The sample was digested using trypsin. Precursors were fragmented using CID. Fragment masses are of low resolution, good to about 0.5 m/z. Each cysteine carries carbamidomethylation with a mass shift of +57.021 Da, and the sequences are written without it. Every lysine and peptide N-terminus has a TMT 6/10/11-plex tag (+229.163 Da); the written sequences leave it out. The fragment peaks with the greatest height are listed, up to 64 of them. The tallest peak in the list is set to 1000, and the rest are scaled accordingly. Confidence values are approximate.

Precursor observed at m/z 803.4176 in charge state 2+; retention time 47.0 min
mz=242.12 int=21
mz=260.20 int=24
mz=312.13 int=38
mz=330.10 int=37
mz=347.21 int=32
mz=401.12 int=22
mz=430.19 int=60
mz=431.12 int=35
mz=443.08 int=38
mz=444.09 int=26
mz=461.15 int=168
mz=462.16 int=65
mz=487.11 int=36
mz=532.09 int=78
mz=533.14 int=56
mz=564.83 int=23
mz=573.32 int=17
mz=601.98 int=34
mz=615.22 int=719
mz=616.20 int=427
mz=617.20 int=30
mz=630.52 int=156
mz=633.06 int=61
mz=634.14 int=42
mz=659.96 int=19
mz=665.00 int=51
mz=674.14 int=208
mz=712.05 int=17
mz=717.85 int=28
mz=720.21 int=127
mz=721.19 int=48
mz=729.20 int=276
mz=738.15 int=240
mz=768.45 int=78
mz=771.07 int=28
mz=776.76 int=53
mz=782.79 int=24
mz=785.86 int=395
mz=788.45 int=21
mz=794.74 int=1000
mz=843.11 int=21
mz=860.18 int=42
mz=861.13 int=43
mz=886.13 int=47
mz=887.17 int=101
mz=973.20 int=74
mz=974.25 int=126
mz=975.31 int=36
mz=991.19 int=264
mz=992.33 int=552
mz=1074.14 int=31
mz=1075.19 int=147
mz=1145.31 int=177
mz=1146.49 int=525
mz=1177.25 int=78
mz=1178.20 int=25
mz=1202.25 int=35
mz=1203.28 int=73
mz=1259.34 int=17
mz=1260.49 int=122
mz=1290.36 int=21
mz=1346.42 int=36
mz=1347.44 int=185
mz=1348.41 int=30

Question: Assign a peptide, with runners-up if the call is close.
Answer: SLGQPSSSTAGGSQL (99%)

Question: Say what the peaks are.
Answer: precursor-18(2+) = 794.74, b4 = 615.22, y11 = 991.19, b10 = 1145.31, y5 = 461.15, y8 = 720.21, y11-17 = 974.25, y6 = 532.09, y5 13C = 462.16, y7 = 633.06, b2 = 430.19, y8 13C = 721.19, b7 = 886.13, y5-18 = 443.08, y3-17 = 330.10, y11-17 13C = 975.31, b13 = 1346.42, b3 = 487.11, y3 = 347.21, y2 = 260.20, y2-18 = 242.12, b12 = 1259.34